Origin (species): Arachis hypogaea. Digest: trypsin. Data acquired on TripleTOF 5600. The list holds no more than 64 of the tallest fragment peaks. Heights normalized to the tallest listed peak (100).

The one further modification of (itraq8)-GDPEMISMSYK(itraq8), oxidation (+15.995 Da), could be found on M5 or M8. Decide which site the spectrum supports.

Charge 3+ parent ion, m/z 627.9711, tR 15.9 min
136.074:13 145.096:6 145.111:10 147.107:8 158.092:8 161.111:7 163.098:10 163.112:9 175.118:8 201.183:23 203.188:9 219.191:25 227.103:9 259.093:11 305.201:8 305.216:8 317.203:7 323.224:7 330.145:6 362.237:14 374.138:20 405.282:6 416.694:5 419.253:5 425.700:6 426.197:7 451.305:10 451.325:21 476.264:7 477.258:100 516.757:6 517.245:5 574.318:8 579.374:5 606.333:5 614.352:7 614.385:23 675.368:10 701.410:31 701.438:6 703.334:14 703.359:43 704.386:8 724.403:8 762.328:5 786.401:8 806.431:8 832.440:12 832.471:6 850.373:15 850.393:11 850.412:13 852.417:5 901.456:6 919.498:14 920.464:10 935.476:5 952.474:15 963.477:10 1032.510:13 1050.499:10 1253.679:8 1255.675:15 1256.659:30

So it is M5: (itraq8)-GDPEM(ox)ISMSYK(itraq8). On the basis of y4 at 832.440, b5 at 850.393 and y5 at 919.498, the site that fits is M5, not M8.

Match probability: 99%
Fragment assignments: {"imm(Y)": 136.074, "internal PE": 227.103, "b1": 362.237, "internal PEM(ox)": 374.138, "y1": 451.325, "b2": 477.258, "b3": 574.318, "y2": 614.385, "y3": 701.410, "b4": 703.359, "y4": 832.440, "b5": 850.393, "y5": 919.498, "a6": 935.476, "b6": 963.477, "b7-H2O": 1032.510, "b7": 1050.499}